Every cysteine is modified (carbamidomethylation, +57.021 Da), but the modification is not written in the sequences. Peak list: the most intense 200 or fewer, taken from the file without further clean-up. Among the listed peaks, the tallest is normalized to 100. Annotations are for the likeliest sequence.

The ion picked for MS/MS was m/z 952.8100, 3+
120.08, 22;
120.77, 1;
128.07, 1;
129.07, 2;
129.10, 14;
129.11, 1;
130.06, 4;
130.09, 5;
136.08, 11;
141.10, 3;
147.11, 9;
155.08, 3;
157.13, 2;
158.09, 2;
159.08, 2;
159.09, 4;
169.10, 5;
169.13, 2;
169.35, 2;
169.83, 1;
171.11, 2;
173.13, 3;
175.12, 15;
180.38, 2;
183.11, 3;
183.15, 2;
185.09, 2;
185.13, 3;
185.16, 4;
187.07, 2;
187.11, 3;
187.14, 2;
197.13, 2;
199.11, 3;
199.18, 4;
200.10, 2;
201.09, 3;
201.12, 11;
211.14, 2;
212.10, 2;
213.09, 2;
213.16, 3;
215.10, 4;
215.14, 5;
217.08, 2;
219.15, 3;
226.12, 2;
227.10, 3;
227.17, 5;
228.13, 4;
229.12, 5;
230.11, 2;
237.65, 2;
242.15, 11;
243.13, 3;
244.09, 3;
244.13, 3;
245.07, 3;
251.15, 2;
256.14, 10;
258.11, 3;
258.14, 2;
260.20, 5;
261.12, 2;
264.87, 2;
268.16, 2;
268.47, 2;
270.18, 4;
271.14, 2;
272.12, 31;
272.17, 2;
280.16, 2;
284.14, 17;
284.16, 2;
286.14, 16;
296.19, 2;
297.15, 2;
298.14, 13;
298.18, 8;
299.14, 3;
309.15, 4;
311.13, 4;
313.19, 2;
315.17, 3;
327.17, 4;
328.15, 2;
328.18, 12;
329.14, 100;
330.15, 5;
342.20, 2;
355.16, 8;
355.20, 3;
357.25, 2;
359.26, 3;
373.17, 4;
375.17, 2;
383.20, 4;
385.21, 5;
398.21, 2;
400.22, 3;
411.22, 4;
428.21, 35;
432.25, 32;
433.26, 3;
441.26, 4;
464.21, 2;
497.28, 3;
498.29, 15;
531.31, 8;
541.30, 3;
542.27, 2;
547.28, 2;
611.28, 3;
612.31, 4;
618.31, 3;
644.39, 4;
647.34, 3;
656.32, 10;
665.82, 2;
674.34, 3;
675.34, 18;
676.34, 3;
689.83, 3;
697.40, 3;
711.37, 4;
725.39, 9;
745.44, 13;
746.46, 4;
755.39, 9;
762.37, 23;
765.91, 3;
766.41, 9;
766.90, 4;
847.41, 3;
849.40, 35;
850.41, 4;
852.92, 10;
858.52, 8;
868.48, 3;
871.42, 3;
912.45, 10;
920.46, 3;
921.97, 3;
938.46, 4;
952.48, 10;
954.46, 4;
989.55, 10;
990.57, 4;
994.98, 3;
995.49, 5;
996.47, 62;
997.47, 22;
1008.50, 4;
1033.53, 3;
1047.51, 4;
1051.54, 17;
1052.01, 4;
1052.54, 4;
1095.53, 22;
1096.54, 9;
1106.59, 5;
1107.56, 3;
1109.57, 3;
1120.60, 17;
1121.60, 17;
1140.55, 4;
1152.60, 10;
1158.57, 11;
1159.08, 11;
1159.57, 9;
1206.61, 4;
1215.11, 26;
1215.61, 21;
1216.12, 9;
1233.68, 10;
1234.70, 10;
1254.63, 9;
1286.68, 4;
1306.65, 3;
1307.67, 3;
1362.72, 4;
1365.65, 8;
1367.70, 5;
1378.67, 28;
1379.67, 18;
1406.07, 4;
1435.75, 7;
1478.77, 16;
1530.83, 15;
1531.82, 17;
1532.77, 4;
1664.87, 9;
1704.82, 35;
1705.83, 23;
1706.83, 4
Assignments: 120.08 is immonium F; 129.07 is internal GA; 158.09 is y1-NH3; 159.08 is internal GT; 159.09 is immonium W; 171.11 is internal LG; 173.13 is internal TV-CO; 175.12 is y1; 183.11 is internal TV-H2O; 185.16 is internal VL-CO; 187.07 is internal AD; 187.11 is internal DV-CO; 199.11 is internal PT; 201.12 is internal TV; 212.10 is internal TQ-H2O; 213.16 is internal VL; 215.10 is internal DV; 226.12 is internal QP; 229.12 is internal LD; 230.11 is internal TQ; 244.09 is internal GAD; 244.13 is a2; 256.14 is internal PW-CO; 258.14 is internal GTV; 270.18 is internal LGV; 272.12 is b2; 284.14 is internal PW; 309.15 is internal PTQ-H2O; 311.13 is b3-H2O; 327.17 is internal PTQ; 328.18 is internal VLD; 329.14 is b3; 330.15 is b3 M+1; 373.17 is y8-NH3^2; 383.20 is internal PWV; 385.21 is internal GVLD; 400.22 is a4; 428.21 is b4; 432.25 is y4; 433.26 is y4 M+1; 497.28 is internal VIFH; 541.30 is b5; 547.28 is y5; 618.31 is y6; 656.32 is b6; 675.34 is y7; 676.34 is y7 M+1; 689.83 is y13^2; 755.39 is b7; 762.37 is y8; 849.40 is y9; 850.41 is y9 M+1; 852.92 is y16^2; 868.48 is b8; 912.45 is y17-H2O^2; 921.97 is b16-H2O^2; 994.98 is y18^2; 995.49 is b17-H2O^2; 996.47 is y10; 997.47 is y10 M+1; 1095.53 is y11; 1096.54 is y11 M+1; 1152.60 is b10; 1158.57 is y21^2; 1206.61 is y22-NH3^2; 1215.11 is y22^2; 1215.61 is y22^2 M+1; 1216.12 is y22^2 M+2; 1378.67 is y13; 1379.67 is y13 M+1; 1478.77 is b13; 1704.82 is y16; 1705.83 is y16 M+1; 1706.83 is y16 M+2
Top candidate: [Carbamyl]-DLGVLDVIFHPTQPWVFSSGADGTVR
How sure: 0.99
Mods: carbamylation on the N-terminus
Chemical formula: C130H194N34O39
Theoretical neutral mass: 2855.4242 Da
Precursor mass error: -5.6 ppm
Intensity explained: 59%
Species: Homo sapiens
Observed mass: 2855.408 Da
Residues the ladder does not order: D1-L2, F9-H10, P11-Q13, P14-W15, G23-V25

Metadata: Origin (species): Homo sapiens. Protease used: trypsin. Ions fragmented via HCD.